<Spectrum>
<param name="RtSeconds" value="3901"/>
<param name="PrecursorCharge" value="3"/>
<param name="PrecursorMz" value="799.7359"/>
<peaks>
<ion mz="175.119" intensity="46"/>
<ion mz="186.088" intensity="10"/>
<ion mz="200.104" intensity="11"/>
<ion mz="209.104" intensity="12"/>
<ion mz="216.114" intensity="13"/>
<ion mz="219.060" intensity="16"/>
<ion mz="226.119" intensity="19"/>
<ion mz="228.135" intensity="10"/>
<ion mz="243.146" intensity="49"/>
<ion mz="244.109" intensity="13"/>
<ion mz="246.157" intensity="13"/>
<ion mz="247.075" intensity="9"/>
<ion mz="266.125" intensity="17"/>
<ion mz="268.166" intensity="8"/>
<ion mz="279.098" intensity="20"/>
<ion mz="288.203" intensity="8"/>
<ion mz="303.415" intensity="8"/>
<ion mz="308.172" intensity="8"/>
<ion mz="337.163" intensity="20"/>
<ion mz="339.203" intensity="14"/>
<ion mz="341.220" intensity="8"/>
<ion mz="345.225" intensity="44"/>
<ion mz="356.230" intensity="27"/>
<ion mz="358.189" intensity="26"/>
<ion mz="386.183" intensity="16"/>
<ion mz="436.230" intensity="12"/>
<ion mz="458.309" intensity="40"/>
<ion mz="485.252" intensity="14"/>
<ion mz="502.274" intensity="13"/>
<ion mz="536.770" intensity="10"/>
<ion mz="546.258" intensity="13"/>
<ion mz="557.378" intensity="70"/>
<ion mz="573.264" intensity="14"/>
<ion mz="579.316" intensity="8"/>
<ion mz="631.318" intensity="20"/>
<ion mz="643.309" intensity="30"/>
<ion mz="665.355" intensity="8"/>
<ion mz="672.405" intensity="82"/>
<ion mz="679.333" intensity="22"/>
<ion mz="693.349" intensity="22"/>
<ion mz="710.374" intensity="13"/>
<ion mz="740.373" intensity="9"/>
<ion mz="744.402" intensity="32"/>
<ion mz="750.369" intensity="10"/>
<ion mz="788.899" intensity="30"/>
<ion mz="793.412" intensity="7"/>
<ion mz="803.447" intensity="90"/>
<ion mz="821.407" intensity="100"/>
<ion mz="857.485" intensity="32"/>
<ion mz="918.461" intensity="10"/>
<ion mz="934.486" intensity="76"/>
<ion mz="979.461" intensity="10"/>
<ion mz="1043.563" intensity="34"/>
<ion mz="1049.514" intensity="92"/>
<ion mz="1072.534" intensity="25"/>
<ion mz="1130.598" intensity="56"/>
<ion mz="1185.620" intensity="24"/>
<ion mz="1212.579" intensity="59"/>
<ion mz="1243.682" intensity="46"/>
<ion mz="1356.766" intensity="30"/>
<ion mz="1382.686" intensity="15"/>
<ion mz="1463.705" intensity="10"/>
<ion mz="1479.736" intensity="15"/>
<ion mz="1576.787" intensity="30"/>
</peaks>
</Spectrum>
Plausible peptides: {"AAGWVAHQPPGLYDMMDVLGIR": 0.99}
Elemental formula: C108H165N29O29S2; Protein match: 4-hydroxy-tetrahydrodipicolinate reductase (dapB, A0A0S4KP47); Species: Candidatus Nitrospira; Precursor neutral mass: 2396.186 Da
Interpreted peaks:
175.119 y1
200.104 b3
209.104 internal-AH
216.114 internal-GW-CO
226.119 internal-QP
244.109 internal-GW
247.075 internal-DM
266.125 internal-HQ
268.166 internal-PGL
279.098 internal-YD
288.203 y2
308.172 internal-VAH
337.163 internal-AHQ
345.225 y3
358.189 a4
386.183 b4
436.230 internal-VAHQ
458.309 y4
485.252 b5
536.770 b11²⁺
546.258 internal-PGLYD
557.378 y5
643.309 internal-PPGLYD
665.355 a7
672.405 y6
693.349 b7
740.373 y13²⁺
788.899 y14²⁺
793.412 a8
803.447 y7
821.407 b8
918.461 b9
934.486 y8
1049.514 y9
1072.534 b11
1185.620 b12
1212.579 y10
1382.686 y12
1463.705 b14
1479.736 y13
1576.787 y14

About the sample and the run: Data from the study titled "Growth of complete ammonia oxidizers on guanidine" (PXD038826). Sample: Candidatus Nitrospira inopinata. Digestion enzyme: trypsin. Setup: Q Exactive HF, HCD.